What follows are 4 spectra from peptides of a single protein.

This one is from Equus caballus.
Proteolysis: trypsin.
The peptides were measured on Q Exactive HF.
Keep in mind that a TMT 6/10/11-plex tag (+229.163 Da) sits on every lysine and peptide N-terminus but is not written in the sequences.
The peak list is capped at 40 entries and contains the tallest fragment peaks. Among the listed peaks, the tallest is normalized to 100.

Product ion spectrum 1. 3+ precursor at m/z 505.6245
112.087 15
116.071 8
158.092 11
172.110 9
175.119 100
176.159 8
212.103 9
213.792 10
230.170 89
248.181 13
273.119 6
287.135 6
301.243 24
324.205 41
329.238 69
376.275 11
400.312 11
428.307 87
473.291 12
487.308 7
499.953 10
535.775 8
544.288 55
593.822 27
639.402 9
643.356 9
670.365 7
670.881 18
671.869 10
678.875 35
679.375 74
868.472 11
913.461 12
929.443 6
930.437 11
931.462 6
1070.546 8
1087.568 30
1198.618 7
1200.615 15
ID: VVPNNDKDR
Assignment confidence: 99%
Peak identities:
175.119,y1 +R
324.205,y3++ +KD
1087.568,y7
544.288,y7++
593.822,y8++ +V
329.238,b1 +V
428.307,b2 +V
639.402,b4 +PN
868.472,b6 +ND
670.881,b8++ +KD
158.092,y1-NH3
273.119,y2-NH3
1070.546,y7-NH3
535.775,y7-NH3++
301.243,a1
400.312,a2
499.953,p-NH3+++
212.103,PN internal
473.291,DK internal
913.461,PNNDKD internal
112.087,immonium R-NH3
230.170,tag ion

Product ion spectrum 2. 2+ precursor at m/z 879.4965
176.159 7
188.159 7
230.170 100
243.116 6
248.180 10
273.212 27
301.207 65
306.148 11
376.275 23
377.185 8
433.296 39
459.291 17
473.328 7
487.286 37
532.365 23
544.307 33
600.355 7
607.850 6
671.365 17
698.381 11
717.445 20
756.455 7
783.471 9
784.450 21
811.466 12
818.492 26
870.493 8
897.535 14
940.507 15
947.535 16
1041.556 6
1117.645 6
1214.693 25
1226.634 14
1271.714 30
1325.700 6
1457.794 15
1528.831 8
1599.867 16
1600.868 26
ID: AWGPGLETGQVGK
Assignment confidence: 99%
Peak identities:
376.275,y1 +K
433.296,y2 +G
532.365,y3 +V
717.445,y5 +GQ
818.492,y6 +T
947.535,y7 +E
1117.645,y9 +GL
1214.693,y10 +P
607.850,y10++
1271.714,y11 +G
1457.794,y12 +W
301.207,b1 +A
487.286,b2 +W
544.307,b3 +G
698.381,b5 +PG
811.466,b6 +L
940.507,b7 +E
1041.556,b8 +T
1226.634,b10 +GQ
1325.700,b11 +V
273.212,a1
459.291,a2
783.471,a6
870.493,p-H2O++
230.170,tag ion

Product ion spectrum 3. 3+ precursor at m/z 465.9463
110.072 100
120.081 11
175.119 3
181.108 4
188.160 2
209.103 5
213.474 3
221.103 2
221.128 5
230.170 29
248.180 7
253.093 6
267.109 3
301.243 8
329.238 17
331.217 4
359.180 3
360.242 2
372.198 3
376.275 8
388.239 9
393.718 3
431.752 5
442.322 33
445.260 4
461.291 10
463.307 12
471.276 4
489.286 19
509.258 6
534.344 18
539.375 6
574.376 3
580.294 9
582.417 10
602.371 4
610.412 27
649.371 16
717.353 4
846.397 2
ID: VLPAHDASK
Assignment confidence: 99%
Peak identities:
376.275,y1 +K
463.307,y2 +S
534.344,y3 +A
649.371,y4 +D
393.718,y5++ +H
329.238,b1 +V
442.322,b2 +L
539.375,b3 +P
610.412,b4 +A
431.752,b6++ +HD
301.243,a1
582.417,a4
181.108,AH-CO internal
209.103,AH internal
253.093,HD internal
110.072,immonium H
230.170,tag ion

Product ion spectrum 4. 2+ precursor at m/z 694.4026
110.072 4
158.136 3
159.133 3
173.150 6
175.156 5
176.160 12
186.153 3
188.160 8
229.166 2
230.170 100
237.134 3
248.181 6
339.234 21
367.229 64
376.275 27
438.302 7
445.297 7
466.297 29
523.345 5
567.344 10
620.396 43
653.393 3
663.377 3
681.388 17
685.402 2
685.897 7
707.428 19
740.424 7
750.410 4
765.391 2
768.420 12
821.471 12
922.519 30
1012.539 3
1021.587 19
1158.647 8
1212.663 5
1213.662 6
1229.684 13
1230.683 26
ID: HVTNSPFK
Assignment confidence: 99%
Peak identities:
376.275,y1 +K
523.345,y2 +F
620.396,y3 +P
707.428,y4 +S
821.471,y5 +N
922.519,y6 +T
1021.587,y7 +V
367.229,b1 +H
466.297,b2 +V
567.344,b3 +T
681.388,b4 +N
768.420,b5 +S
1012.539,b7 +PF
663.377,b4-H2O
750.410,b5-H2O
339.234,a1
438.302,a2
653.393,a4
740.424,a5
685.402,p-H2O++
685.897,p-NH3++
110.072,immonium H
230.170,tag ion

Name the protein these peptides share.
Filamin C (FLNC, A0A3Q2HZB0).